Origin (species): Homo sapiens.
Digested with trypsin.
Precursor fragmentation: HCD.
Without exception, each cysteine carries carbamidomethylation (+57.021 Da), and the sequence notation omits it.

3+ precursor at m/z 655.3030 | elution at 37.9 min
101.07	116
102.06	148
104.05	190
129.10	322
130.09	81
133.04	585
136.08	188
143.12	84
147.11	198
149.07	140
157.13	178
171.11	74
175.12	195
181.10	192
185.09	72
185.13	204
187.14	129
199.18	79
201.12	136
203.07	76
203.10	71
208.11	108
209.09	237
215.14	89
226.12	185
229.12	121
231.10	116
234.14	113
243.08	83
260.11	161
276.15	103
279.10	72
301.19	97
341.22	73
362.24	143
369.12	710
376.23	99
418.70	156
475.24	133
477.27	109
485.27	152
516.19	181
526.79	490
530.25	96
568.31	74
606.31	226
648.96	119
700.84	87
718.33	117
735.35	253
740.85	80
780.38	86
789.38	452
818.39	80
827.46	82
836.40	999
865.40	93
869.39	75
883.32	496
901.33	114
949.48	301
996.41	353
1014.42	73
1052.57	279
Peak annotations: y1+ = 147.11, y2+ = 234.14, y3+ = 362.24, y4+ = 477.27, y5+ = 606.31, y6+ = 735.35, y7+ = 836.40, y7++ = 418.70, y8+ = 949.48, y8++ = 475.24, y13++ = 740.85, y14++ = 789.38, y15++ = 869.39, b2+ = 226.12, b8+ = 901.33, b9+ = 1014.42, y1-H2O+ = 129.10, y1-NH3+ = 130.09, y7-H2O+ = 818.39, y14-H2O++ = 780.38, b2-H2O+ = 208.11, b2-NH3+ = 209.09, b3-NH3+ = 369.12, b8-H2O+ = 883.32, b9-H2O+ = 996.41, a1+ = 101.07, prec-H2O+++ = 648.96, int PS = 185.09, int IT-CO = 187.14, int DI-CO = 201.12, int SD = 203.07, int TE-CO = 203.10, int IT = 215.14, int DI = 229.12, int TE = 231.10, int PSESD = 516.19, immonium E = 102.06, immonium C(cam) = 133.04
Ranked matches: {"QPCPSESDIITEEDKSK via the M+1 peak": "90%"}
Modifications: only the fixed ones
Elemental formula: C80H131N21O34S
Calculated monoisotopic mass: 1961.8888 Da
Cleavages seen: 12 of 16
Protein's organism: Homo sapiens
Order taken from the database: Q1-P2, S5-D8